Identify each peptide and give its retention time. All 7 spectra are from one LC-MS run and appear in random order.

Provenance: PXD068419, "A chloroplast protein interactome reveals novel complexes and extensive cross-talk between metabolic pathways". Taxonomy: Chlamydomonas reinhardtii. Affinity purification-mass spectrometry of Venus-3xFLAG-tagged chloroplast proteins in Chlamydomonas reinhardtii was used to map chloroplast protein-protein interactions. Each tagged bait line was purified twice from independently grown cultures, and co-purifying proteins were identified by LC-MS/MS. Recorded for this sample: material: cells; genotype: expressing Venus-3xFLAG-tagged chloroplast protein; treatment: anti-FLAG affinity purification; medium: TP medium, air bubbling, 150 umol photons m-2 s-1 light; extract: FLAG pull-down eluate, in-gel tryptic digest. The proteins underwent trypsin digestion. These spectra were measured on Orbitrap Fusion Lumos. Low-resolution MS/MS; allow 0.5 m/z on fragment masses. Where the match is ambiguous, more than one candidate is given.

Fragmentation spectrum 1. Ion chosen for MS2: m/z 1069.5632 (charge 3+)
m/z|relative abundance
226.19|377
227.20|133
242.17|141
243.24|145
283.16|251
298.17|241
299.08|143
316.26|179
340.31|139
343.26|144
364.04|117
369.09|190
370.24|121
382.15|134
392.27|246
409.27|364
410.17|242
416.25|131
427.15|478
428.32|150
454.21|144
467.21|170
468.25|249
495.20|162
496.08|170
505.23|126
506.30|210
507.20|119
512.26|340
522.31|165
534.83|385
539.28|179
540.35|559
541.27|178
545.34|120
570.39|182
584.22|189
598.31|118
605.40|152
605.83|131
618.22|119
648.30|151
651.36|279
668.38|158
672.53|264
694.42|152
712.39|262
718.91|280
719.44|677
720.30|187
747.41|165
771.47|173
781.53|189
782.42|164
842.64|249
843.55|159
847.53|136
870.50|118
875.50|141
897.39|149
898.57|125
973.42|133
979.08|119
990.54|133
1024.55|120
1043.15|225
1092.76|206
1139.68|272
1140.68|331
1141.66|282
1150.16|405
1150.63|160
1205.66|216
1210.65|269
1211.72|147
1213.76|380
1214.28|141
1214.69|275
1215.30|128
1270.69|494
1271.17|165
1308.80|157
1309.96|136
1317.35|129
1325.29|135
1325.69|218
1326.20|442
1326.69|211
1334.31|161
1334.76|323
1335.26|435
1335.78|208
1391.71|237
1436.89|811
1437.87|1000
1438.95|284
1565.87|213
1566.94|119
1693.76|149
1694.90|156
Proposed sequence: SGGPQIQIQDVQYVQEPEAAPEAVKQRLK
Probability correct: 99%
Alternatives: none
Peak assignments: 1436.89 y13 | 540.35 b6 | 427.15 b5 | 534.83 y9^2 | 1213.76 y21^2 | 409.27 b5-H2O | 1140.68 y20-H2O^2 | 651.36 b7-NH3 | 1139.68 y10 | 1210.65 y11 | 672.53 y5 | 842.64 y7 | 1565.87 y14 | 781.53 b8 | 570.39 y10^2 | 541.27 b6+i | 771.47 y6 | 522.31 b6-H2O | 1334.31 y23^2 | 843.55 y7+i | 668.38 b7 | 1694.90 y15+i | 428.32 b5+i | 1693.76 y15 | 897.39 y16^2 | 1211.72 y11+i | 242.17 y2-H2O | 847.53 y15^2 or y22^3 | 416.25 y3 | 1024.55 b10 | 1566.94 y14+i
tR = 29.4 min

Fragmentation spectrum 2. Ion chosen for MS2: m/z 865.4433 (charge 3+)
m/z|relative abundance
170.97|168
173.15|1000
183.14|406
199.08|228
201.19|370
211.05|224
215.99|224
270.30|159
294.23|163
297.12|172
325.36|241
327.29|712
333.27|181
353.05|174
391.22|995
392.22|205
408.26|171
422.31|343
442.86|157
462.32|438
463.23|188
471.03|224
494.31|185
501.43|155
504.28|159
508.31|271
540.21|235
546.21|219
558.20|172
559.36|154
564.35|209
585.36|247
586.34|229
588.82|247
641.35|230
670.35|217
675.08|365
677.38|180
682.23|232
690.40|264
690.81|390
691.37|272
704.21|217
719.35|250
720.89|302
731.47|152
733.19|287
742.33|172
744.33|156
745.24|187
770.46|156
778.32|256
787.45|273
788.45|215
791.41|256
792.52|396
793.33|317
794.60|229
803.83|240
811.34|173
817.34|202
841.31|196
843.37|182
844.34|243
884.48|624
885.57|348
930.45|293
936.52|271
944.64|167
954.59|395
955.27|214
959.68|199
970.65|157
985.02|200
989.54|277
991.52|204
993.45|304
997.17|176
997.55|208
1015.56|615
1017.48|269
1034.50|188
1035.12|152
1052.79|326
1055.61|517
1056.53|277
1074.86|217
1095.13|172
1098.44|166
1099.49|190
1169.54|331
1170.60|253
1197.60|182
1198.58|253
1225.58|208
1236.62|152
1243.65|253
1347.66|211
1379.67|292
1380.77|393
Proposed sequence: TVPTKLEEGEMPLNTYSNKAPFK
Probability correct: 99%
Alternatives: none
Peak assignments: 173.15 a2 | 391.22 y3 | 1055.61 y9 | 462.32 y4 | 183.14 b2-H2O | 954.59 y8 | 690.81 y12^2 | 201.19 b2 | 1169.54 y10 | 1056.53 y9+i | 936.52 y8-H2O | 791.41 y7 | 1170.60 y10+i | 585.36 y10^2 | 392.22 y3+i | 463.23 y4+i | 1034.50 y18^2 | 1197.60 y21^2 or b11-H2O | 294.23 y2 | 270.30 a3 | 770.46 b14^2
tR = 28.4 min

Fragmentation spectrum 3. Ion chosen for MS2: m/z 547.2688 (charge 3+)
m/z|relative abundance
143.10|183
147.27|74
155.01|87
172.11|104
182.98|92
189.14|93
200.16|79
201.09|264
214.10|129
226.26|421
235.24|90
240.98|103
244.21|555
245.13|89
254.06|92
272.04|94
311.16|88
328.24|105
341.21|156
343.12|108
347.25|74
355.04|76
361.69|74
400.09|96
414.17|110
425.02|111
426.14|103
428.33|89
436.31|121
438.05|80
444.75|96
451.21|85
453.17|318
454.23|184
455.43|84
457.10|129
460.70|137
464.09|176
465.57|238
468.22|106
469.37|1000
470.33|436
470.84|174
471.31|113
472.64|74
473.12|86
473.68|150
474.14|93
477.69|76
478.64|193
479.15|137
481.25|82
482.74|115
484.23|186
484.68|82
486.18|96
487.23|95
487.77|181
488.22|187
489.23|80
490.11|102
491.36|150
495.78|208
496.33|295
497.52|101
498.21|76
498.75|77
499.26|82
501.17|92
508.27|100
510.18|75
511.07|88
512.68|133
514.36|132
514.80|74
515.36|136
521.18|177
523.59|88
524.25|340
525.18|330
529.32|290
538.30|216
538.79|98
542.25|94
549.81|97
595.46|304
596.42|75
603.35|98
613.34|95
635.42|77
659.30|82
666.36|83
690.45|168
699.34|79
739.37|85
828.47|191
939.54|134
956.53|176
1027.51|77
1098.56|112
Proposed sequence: QAAEAAAAQEDDPKPK
Probability correct: 99%
Alternatives: none
Peak assignments: 469.37 y4 | 244.21 y2 | 470.33 y4+i | 226.26 y2-H2O | 524.25 b6-H2O | 453.17 b5-H2O | 828.47 y7 | 956.53 y8 | 514.36 y9^2 | 1098.56 y10 | 172.11 a2 | 549.81 y10^2 | 613.34 b7 | 542.25 b6 | 666.36 b8-H2O | 200.16 b2 | 1027.51 y9 | 147.27 y1
tR = 21.6 min

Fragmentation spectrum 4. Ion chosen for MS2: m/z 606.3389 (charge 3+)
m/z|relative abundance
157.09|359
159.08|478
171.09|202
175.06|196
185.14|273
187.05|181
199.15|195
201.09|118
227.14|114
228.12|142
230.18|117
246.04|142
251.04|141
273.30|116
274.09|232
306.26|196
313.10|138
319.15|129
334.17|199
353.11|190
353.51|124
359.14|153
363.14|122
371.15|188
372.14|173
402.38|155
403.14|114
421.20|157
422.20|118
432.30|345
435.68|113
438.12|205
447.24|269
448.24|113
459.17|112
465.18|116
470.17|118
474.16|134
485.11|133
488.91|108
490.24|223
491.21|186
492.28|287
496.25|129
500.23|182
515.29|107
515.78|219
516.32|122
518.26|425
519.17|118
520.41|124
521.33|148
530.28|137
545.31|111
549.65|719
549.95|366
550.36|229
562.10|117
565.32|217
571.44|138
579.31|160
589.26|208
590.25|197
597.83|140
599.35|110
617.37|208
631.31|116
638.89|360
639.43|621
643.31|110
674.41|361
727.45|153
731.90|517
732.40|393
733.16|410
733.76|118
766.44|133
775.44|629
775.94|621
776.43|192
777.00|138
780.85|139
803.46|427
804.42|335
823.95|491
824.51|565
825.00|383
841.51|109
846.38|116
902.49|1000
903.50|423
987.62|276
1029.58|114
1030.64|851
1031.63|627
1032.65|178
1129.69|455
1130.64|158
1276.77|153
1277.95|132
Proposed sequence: AVPSWFVKVEEIKER
Probability correct: 99%
Alternatives: none
Peak assignments: 902.49 y7 | 1030.64 y8 | 549.65 y13^3 | 775.44 y12^2 | 1031.63 y8+i | 731.90 y11^2 | 823.95 y13^2 | 159.08 Imm-W | 1129.69 y9 | 803.46 y6 | 903.50 y7+i | 674.41 y5 | 638.89 y10^2 | 157.09 y1-H2O | 432.30 y3 | 515.78 y8^2 | 565.32 y9^2 | 171.09 b2 | 175.06 y1 | 1130.64 y9+i | 402.38 y6^2 | 1276.77 y10 | 1277.95 y10+i | 273.30 y4^2 | 545.31 y4
tR = 30.1 min

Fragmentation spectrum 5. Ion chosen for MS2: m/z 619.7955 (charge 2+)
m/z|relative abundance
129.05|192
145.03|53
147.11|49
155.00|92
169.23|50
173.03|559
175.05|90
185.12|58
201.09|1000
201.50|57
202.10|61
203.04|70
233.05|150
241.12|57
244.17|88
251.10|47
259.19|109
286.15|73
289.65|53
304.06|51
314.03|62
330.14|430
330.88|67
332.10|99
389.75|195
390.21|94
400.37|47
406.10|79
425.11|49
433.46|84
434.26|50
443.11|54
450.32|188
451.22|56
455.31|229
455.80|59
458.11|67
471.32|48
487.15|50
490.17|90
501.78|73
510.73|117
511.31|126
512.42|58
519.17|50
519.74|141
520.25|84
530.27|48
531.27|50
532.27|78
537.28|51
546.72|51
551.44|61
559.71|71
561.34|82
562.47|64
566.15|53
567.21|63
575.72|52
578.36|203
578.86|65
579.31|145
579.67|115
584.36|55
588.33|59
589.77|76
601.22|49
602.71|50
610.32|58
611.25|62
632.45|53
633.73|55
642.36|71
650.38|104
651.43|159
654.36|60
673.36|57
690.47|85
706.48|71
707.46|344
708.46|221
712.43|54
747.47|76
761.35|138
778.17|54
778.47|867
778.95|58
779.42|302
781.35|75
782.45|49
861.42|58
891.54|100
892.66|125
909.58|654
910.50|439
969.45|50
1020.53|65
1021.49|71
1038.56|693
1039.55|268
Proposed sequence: AEEMAEQFRK
Probability correct: 99%
Alternatives: none
Peak assignments: 201.09 b2 | 778.47 y6 | 1038.56 y8 | 909.58 y7 | 173.03 a2 | 910.50 y7+i | 330.14 b3 | 707.46 y5 | 1039.55 y8+i | 455.31 y7^2 | 578.36 y4 | 389.75 y6^2 | 129.05 y1-H2O | 450.32 y3 | 519.74 y8^2 | 761.35 a7 or y6-NH3 | 891.54 y7-H2O | 690.47 y5-NH3 | 561.34 y4-NH3 | 532.27 b5 | 1021.49 y8-NH3 | 1020.53 y8-H2O | 451.22 y3+i | 443.11 b4-H2O | 147.11 y1
tR = 23.5 min

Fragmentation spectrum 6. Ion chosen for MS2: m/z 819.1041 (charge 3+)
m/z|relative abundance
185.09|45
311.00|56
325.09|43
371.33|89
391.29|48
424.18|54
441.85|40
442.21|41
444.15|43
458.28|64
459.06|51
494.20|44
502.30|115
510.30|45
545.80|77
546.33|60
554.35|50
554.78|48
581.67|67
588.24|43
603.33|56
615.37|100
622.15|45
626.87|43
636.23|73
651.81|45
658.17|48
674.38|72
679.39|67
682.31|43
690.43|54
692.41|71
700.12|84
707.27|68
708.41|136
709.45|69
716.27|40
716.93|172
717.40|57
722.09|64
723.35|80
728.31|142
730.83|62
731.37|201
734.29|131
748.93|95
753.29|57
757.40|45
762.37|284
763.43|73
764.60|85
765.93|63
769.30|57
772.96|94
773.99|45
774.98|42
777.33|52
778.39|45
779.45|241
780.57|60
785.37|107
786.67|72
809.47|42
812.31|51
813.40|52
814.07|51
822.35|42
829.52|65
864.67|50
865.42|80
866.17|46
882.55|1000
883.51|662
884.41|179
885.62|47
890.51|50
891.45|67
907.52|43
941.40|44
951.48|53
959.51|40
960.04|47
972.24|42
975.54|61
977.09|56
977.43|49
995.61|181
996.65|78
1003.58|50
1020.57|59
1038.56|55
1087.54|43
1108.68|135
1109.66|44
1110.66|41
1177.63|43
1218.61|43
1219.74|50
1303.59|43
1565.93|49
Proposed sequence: RSEEIFKEAQELLPGGVNSPVR
Probability correct: 99%
Alternatives: none
Peak assignments: 882.55 y9 | 883.51 y9+i | 762.37 b6 | 731.37 b12^2 | 995.61 y10 | 728.31 y7 or b20^3 | 1108.68 y11 | 502.30 b4 | 785.37 y8 | 615.37 b5 | 371.33 y3 | 865.42 y9-NH3 | 996.65 y10+i | 763.43 b6+i | 458.28 y4 | 1219.74 y12-H2O | 890.51 b7 | 554.35 y5-H2O | 1565.93 y15 | 1109.66 y11+i | 1218.61 b10
tR = 31.3 min

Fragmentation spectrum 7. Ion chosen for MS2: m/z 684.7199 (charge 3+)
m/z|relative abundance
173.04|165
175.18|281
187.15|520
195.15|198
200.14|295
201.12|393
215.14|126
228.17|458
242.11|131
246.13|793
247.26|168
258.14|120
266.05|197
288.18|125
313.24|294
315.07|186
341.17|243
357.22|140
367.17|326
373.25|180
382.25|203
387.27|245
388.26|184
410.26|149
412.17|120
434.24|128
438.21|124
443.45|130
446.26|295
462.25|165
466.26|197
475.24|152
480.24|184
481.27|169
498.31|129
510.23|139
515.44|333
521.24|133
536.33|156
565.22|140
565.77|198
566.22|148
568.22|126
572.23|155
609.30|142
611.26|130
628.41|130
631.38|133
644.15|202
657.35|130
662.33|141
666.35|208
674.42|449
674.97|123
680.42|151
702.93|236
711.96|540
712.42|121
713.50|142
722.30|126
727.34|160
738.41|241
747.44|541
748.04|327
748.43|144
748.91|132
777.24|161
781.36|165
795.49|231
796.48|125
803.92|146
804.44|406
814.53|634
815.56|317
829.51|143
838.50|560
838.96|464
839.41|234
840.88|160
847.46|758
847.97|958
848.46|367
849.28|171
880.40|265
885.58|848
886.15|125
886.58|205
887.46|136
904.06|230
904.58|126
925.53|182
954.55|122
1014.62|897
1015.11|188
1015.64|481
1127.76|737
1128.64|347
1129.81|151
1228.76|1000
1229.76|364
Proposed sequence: SGTLSLAGHTIEAGEIKVLR
Probability correct: 99%
Alternatives: none
Peak assignments: 1228.76 y11 | 847.97 y16^2 | 1014.62 y9 | 885.58 y8 | 246.13 b3 | 1127.76 y10 | 814.53 y7 | 747.44 y14^2 | 711.96 y13^2 | 228.17 b3-H2O | 804.44 y15^2 | 1229.76 y11+i | 1128.64 y10+i | 515.44 y4 | 815.56 y7+i | 446.26 b5 | 175.18 y1 | 387.27 y3 | 341.17 b4-H2O | 904.06 y17^2 | 925.53 b10 | 443.45 y8^2 | 628.41 y5 | 288.18 y2 | 954.55 y18^2
tR = 29.6 min